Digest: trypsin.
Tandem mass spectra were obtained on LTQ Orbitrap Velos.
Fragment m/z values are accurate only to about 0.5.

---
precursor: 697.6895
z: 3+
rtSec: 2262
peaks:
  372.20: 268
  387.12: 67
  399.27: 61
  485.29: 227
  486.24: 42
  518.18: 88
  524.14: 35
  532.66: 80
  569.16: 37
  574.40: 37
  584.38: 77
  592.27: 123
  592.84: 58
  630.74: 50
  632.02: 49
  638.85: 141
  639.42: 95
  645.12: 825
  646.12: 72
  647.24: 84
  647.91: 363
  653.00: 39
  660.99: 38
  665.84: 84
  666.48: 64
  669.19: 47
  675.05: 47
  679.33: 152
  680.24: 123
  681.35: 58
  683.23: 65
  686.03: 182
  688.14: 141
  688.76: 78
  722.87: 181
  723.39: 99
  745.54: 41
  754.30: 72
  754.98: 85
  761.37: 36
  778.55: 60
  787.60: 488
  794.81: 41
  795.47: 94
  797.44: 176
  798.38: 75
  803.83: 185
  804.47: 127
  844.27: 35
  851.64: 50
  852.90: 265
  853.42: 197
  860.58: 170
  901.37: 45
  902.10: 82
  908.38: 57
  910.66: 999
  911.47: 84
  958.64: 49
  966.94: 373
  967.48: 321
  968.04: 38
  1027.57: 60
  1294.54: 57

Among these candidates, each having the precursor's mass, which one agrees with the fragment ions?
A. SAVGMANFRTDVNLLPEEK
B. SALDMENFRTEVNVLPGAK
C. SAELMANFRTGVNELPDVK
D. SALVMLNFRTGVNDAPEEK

SALDMENFRTEVNVLPGAK, choice B.

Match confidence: 99%
Assigned peaks:
372.20	y4
485.29	y5 +L
584.38	y6 +V
797.44	y8 +VN
399.27	y8++
1027.57	y10 +TE
592.27	y11++ +R
665.84	y12++ +F
722.87	y13++ +N
787.60	y14++ +E
852.90	y15++ +M
910.66	y16++ +D
966.94	y17++ +L
645.12	y17+++
387.12	b4
518.18	b5 +M
647.24	b6 +E
761.37	b7 +N
908.38	b8 +F
532.66	b9++ +R
1294.54	b11 +TE
647.91	b11++
754.30	b13++ +VN
803.83	b14++ +V
860.58	b15++ +L
638.85	b11-H2O++
486.24	y5 isotope
798.38	y8 isotope